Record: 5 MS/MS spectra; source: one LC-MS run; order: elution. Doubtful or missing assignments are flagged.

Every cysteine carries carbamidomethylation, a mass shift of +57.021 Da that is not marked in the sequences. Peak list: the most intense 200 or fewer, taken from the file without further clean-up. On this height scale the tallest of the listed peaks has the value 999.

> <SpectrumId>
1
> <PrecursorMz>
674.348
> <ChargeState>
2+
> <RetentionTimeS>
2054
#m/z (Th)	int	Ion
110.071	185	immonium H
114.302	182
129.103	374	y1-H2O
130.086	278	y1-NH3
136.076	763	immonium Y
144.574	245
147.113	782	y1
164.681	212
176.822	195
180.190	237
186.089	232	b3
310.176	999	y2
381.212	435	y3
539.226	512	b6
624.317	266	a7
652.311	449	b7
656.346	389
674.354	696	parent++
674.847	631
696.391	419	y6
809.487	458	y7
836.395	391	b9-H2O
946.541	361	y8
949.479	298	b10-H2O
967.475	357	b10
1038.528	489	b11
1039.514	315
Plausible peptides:
  GGASEHITTLAYK, 99%
Modifications: none | Chemical formula: C59H94N16O20 | Residues the ladder does not order: G1-A3, S4-E5, T8-L10

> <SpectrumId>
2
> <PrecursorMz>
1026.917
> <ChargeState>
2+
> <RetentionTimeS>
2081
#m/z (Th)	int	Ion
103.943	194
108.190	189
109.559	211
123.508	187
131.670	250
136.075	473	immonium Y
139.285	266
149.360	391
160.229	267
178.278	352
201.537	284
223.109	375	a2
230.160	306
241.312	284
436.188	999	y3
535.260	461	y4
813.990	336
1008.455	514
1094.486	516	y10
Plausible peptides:
  YSNPSSCYSGESQAVCEK, 60%
  something unlisted, 40%

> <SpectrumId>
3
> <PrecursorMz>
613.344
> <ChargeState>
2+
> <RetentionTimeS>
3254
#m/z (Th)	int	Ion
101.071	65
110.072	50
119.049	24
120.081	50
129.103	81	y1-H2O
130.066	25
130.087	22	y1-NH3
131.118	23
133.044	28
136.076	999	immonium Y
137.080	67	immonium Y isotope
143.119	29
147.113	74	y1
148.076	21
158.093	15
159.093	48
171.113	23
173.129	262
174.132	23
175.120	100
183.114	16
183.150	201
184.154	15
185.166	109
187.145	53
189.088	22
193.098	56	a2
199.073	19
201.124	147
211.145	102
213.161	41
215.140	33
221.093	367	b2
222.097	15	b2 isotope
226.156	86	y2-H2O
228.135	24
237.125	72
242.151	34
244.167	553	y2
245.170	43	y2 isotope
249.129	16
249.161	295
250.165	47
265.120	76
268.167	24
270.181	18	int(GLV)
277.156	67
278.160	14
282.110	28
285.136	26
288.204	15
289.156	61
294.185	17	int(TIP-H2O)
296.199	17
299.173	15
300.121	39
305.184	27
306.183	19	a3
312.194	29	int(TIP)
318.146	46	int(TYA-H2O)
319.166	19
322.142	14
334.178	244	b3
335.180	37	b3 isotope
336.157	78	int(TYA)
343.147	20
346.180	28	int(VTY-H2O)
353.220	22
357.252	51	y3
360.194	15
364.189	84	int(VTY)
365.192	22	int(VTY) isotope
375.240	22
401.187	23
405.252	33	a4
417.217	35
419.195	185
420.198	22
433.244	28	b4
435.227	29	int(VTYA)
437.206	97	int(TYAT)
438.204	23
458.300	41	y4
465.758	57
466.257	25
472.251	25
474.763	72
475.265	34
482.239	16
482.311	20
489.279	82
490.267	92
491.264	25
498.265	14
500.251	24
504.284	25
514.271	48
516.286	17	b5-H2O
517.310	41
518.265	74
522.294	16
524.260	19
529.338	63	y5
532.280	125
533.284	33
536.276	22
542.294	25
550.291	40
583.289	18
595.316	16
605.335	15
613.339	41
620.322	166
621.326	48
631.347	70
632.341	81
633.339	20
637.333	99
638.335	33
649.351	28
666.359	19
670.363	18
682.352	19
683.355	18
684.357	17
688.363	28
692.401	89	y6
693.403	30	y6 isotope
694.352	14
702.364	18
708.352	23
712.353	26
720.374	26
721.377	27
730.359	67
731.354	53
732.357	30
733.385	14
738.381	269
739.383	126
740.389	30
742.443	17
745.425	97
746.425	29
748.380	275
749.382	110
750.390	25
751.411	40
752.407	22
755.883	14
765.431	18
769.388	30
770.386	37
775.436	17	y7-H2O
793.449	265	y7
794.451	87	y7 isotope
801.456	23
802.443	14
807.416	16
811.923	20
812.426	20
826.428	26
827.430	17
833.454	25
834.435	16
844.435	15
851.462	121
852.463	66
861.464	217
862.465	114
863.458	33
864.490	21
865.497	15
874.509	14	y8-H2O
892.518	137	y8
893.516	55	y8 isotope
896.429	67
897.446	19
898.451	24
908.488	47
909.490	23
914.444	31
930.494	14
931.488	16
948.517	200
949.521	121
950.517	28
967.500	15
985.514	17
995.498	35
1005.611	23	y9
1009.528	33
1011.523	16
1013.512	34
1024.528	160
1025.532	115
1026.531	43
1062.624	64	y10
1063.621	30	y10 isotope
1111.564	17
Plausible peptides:
  YGLVTYATIPK, 99%
Modifications: none | Chemical formula: C59H92N12O16 | Residues the ladder does not order: none

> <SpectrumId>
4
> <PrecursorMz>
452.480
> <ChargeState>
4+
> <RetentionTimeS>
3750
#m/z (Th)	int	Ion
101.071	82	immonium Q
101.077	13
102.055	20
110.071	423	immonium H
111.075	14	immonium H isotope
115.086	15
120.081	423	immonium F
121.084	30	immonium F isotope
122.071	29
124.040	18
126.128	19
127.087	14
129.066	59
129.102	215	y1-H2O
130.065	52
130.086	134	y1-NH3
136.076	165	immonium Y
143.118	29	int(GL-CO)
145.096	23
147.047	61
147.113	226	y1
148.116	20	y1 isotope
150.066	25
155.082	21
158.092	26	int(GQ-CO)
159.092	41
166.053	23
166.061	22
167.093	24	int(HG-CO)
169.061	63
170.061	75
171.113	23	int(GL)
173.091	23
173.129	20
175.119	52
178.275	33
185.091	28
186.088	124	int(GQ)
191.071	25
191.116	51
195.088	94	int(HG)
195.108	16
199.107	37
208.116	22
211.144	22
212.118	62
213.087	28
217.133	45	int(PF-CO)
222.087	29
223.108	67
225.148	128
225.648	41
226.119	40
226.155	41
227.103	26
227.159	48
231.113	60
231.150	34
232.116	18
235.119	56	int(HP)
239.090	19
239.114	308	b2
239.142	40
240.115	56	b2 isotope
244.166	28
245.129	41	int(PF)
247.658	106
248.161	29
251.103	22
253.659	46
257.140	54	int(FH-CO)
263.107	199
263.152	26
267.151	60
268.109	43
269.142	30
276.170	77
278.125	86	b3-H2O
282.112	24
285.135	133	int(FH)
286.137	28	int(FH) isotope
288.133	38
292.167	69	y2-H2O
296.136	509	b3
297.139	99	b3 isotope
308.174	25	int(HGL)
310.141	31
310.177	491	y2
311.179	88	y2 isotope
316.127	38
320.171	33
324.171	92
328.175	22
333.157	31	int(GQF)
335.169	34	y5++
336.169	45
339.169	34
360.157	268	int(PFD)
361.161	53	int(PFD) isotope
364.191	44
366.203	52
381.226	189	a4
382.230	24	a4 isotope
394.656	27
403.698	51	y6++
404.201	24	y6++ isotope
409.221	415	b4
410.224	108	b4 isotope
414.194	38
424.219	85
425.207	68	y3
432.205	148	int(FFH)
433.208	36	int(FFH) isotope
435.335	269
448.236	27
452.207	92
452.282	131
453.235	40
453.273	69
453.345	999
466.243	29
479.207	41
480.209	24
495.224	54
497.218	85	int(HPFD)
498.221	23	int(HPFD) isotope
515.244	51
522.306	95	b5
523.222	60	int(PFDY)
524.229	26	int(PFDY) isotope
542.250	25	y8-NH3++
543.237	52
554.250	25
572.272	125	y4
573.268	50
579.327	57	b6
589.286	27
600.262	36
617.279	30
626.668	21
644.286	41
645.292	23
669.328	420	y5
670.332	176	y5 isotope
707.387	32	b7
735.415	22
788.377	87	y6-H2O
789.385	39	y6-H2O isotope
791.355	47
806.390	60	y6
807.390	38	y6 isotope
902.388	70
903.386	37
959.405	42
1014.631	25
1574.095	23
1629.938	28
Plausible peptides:
  THGLLGQFFHPFDYK, 99%
Modifications: none | Chemical formula: C88H119N21O21 | Residues the ladder does not order: T1-H2

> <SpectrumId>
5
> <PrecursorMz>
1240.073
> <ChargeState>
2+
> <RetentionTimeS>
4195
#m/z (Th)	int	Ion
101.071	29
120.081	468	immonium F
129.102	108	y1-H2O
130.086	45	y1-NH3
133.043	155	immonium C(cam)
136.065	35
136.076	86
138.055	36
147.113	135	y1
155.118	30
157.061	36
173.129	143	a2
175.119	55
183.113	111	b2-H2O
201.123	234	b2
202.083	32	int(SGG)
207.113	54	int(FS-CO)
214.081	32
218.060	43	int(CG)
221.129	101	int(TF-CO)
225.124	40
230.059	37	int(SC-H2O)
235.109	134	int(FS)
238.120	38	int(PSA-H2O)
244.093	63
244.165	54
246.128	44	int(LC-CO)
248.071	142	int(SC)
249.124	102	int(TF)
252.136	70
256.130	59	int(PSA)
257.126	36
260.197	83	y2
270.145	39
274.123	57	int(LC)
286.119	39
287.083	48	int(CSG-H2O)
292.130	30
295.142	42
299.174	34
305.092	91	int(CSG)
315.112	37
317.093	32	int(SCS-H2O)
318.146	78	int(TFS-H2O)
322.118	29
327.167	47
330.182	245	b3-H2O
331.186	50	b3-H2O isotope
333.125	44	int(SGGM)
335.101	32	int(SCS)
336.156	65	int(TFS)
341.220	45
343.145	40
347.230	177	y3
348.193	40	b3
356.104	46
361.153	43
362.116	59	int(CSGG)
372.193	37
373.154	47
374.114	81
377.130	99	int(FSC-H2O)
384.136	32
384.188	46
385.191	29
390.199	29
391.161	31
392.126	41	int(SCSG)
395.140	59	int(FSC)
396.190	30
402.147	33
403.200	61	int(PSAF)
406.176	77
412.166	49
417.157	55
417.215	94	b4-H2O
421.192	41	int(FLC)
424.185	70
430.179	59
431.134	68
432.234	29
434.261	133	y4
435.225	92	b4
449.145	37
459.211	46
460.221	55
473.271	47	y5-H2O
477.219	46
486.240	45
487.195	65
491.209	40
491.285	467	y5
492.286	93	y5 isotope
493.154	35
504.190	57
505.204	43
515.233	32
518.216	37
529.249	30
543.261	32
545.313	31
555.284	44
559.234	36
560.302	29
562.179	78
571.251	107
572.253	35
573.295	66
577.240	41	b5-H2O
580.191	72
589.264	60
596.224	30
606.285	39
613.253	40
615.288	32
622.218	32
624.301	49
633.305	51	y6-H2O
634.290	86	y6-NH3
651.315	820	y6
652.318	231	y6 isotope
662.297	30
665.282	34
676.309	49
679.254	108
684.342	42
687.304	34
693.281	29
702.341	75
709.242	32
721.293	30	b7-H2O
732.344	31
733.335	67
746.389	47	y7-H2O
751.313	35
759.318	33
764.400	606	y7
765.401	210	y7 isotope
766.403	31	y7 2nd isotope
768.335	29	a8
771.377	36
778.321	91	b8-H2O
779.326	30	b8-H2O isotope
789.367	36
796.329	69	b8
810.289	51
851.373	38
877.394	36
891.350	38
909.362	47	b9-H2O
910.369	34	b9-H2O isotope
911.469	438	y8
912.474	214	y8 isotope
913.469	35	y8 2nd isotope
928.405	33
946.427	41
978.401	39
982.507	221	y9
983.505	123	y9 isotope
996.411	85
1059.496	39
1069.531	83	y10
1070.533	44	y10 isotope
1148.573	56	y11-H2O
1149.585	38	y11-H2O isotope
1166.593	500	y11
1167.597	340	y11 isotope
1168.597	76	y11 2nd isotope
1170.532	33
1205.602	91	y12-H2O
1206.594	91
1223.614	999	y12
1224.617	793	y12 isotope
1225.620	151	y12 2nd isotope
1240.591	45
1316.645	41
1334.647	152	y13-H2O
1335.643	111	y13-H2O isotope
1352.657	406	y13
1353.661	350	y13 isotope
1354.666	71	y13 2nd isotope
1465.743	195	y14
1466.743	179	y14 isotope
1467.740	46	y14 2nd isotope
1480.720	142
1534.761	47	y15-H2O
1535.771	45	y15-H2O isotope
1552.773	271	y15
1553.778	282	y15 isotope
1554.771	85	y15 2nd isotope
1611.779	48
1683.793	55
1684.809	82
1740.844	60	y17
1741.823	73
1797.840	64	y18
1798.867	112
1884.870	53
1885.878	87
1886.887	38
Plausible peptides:
  VTFSCSGGMSLEGPSAFLCGSSLK, 99%
Modifications: only the fixed ones | Chemical formula: C105H167N27O36S3 | Residues the ladder does not order: V1-T2, C5-S6

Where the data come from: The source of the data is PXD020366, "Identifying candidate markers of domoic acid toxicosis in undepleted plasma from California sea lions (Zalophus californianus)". Species: Zalophus californianus. Re-analysis of undepleted plasma from California sea lions with or without chronic domoic acid toxicosis, to find candidate protein markers of the disease. 31 plasma samples (14 with toxicosis, 17 without) were analysed in randomized order by label-free shotgun proteomics, with a pooled sample as technical replicate. Plasma diluted, reduced (DTT), alkylated (chloroacetamide), LysC/trypsin digested, C18 spin-column cleanup; nanoLC C18 65 min gradient on Orbitrap Fusion Lumos, positive mode, data-dependent HCD, high-resolution MS1 and MS2, label-free MS1 quantification. The sample: material: plasma, undepleted. Digestion: trypsin. Data acquired on Orbitrap Fusion Lumos.